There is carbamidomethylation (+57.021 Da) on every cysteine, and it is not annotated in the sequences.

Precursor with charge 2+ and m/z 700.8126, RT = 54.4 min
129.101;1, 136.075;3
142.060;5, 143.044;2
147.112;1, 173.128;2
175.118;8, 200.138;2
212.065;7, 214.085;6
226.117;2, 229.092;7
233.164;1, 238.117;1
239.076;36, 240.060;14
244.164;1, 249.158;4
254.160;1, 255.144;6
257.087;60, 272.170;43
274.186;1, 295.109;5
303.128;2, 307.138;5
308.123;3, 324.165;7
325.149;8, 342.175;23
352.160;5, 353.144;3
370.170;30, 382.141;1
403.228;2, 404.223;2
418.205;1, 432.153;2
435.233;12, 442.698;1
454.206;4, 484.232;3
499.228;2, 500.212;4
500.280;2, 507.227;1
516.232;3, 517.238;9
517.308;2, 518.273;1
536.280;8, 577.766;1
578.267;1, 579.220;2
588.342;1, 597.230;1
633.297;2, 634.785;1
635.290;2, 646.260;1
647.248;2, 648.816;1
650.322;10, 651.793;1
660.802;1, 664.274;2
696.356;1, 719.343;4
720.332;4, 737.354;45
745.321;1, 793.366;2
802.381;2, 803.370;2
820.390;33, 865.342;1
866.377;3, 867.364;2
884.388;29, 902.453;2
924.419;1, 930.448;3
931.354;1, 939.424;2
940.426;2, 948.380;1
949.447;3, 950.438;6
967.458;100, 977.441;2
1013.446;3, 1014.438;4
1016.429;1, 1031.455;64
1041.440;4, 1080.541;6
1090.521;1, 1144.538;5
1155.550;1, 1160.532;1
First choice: (+27.99)-NNIFM(+15.99)SNTYPR, toss-up
Precursor neutral mass: 1399.611 Da
Explained peaks:
136.075,Y immonium
143.044,b1
175.118,y1
229.092,a2
239.076,b2-H2O
240.060,b2-NH3
254.160,y2-H2O
255.144,y2-NH3
257.087,b2
272.170,y2
295.109,int. FM(+15.99)
303.128,int. SNT
342.175,a3
352.160,b3-H2O
353.144,b3-NH3
370.170,b3
382.141,int. FM(+15.99)S
418.205,y3-NH3
435.233,y3
442.698,y7++
484.232,y8-CH4SO++
499.228,b4-H2O
500.212,b4-NH3
507.227,y8-H2O++
516.232,y8++
517.238,b4
518.273,y4-H2O
536.280,y4
633.297,y5-NH3
646.260,b5-H2O
647.248,b5-NH3
650.322,y5
664.274,b5
719.343,y6-H2O
720.332,y6-NH3
737.354,y6
820.390,y7-CH4SO
865.342,b7
866.377,y7-H2O
867.364,y7-NH3
884.388,y7
948.380,b8-H2O
967.458,y8-CH4SO
1013.446,y8-H2O
1014.438,y8-NH3
1031.455,y8
1080.541,y9-CH4SO
1144.538,y9

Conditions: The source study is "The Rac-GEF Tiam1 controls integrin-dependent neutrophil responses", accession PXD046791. This one is from Mus musculus. Experimental condition: material: neutrophils; treatment: fMLP; bait GST-Rac1-G15A; extract: GST-Rac1-G15A pull-down, high-pH reversed-phase fractions. The peptides come from proteins digested with trypsin. Instrument: Orbitrap Fusion Lumos; fragmentation: HCD.